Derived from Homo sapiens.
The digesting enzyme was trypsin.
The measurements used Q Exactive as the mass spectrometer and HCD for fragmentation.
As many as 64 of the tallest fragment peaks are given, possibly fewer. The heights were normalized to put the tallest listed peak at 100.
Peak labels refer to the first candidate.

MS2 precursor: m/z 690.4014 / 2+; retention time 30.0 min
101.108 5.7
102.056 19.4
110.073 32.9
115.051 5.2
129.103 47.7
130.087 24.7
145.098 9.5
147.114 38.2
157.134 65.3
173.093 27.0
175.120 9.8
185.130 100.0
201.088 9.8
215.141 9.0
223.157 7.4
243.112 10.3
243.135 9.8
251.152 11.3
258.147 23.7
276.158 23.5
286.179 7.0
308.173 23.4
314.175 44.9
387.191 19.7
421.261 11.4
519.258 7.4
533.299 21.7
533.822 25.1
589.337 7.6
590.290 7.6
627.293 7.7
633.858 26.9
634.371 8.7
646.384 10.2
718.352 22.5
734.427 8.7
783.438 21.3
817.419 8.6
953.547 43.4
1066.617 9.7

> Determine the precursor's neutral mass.
First m/z − 1.00728, then × 2: 1378.788 Da.

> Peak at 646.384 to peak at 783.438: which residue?
Gap of 137.054 observed, consistent with residue mass 137.059 for histidine (H).

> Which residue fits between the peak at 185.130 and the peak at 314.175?
The separation is 129.045, consistent with glutamate (E) at residue mass 129.043.

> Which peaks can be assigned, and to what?
147.11: y1 +K
276.16: y2 +E
533.30: y4 +KE
646.38: y5 +L
783.44: y6 +H
953.55: y8 +GL
533.82: y9 2+ +L
633.86: y11 2+ +AE
185.13: b2 +LA
314.18: b3 +E
734.43: b7
129.10: y1-H2O
130.09: y1-NH3
258.15: y2-H2O
387.19: y3-H2O
589.34: y10-H2O 2+
157.13: a2
286.18: a3
173.09: int(AE-CO)
201.09: int(AE)
215.14: int(EL-CO)
223.16: int(LH-CO)
243.14: int(EL)
251.15: int(LH)
308.17: int(GLH)
421.26: int(LGLH)
101.11: imm. K
102.06: imm. E
110.07: imm. H

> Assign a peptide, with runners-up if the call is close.
LAELGLHLKEEK
Reliability: 99%
Next best: none

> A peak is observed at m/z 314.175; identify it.
m/z 314.175 is b3: the first 3 residues (LAE), charge 1+.